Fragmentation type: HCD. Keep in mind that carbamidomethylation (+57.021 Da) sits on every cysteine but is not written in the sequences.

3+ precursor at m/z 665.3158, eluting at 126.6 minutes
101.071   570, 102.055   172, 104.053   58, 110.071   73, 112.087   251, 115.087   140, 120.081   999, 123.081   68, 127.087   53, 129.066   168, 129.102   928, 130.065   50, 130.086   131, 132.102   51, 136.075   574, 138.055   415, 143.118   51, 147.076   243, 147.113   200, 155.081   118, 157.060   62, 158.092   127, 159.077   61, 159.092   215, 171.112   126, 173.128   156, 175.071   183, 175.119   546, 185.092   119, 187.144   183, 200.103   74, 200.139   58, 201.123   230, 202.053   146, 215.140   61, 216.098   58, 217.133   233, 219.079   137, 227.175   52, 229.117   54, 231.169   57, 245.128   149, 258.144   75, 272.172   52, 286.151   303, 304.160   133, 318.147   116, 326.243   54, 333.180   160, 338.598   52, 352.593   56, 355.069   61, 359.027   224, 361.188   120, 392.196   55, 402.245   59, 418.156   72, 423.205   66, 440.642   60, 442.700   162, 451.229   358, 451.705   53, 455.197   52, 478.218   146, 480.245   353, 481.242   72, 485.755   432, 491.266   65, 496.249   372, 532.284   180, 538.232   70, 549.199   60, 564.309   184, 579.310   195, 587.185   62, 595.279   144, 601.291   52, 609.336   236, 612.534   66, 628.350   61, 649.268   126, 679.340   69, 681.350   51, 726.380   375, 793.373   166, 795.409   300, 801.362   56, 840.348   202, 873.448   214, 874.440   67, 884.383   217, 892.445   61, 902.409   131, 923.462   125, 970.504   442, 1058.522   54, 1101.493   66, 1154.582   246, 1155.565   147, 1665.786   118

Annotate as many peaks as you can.
147.11 -> y1 +K; 333.18 -> y3 +GE; 480.25 -> y4 +F; 579.31 -> y5 +V; 726.38 -> y6 +F; 873.45 -> y7 +F; 970.50 -> y8 +P; 485.76 -> y8^2; 1154.58 -> y10 +PS; 175.07 -> b2 +SS; 418.16 -> b4 +QD; 549.20 -> b5 +M; 840.35 -> b7 +KY; 129.10 -> y1-H2O; 130.09 -> y1-NH3; 258.14 -> y2-H2O; 157.06 -> b2-H2O; 147.08 -> a2; 392.20 -> internal-PFF; 423.21 -> internal-MKY; 491.27 -> internal-PFFV; 538.23 -> internal-DMKY; 101.07 -> imm(Q); 102.06 -> imm(E); 104.05 -> imm(M); 120.08 -> imm(F); 136.08 -> imm(Y)

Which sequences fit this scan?
SSQDMKYPSPFFVFGEK - high

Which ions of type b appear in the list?
b2, b4, b5 and b7.